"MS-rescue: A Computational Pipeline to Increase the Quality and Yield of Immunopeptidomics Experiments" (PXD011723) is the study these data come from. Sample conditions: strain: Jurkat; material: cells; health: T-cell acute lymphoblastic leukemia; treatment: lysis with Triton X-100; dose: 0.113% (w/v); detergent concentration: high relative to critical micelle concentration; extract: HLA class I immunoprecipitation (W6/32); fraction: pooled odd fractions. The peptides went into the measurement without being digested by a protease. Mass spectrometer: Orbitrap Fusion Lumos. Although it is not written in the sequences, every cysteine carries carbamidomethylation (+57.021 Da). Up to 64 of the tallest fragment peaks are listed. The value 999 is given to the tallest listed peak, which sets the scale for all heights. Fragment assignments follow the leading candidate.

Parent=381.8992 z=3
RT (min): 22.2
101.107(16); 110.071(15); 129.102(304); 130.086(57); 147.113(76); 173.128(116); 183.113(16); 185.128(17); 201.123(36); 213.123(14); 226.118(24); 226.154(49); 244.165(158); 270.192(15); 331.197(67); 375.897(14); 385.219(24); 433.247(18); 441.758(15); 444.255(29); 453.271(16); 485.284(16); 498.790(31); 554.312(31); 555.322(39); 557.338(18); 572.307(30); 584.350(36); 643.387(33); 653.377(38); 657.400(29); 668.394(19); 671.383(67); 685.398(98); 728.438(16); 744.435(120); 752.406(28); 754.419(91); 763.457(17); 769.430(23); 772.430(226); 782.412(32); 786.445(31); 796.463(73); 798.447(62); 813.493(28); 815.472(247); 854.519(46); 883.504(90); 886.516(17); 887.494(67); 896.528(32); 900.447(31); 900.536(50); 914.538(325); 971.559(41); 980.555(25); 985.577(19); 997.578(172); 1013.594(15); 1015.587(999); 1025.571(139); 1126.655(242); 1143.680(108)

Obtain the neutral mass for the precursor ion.
1142.676 Da, from (m/z − 1.00728) × 3.

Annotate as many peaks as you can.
{"101.107": "a1", "129.102": "y1-H2O", "130.086": "y1-NH3", "147.113": "y1", "173.128": "int(TV-CO)", "183.113": "int(TV-H2O)", "201.123": "int(TV)", "213.123": "b2-NH3", "226.154": "y2-H2O", "244.165": "y2", "270.192": "int(RI)", "331.197": "y3", "375.897": "precursor-H2O 3+", "441.758": "b8-H2O 2+", "444.255": "int(TVSR)", "485.284": "int(SRIQ)", "555.322": "b5-NH3", "728.438": "y6", "796.463": "b7-NH3", "798.447": "y7-NH3", "813.493": "b7", "815.472": "y7", "883.504": "b8-NH3", "896.528": "y8-H2O", "914.538": "y8", "980.555": "b9-NH3", "997.578": "b9", "1015.587": "y9", "1143.680": "precursor"}

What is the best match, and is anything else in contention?
* KTVSRIQSPK | confident, 99%

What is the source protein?
Nuclear envelope integral membrane protein 1 (NEMP1, O14524), residues 375 to 384.

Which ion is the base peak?
Identity of m/z 1015.587: y9 - the last 9 residues (TVSRIQSPK), charge 1+.

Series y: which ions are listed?
y1, y2, y3, y6, y7, y8 and y9.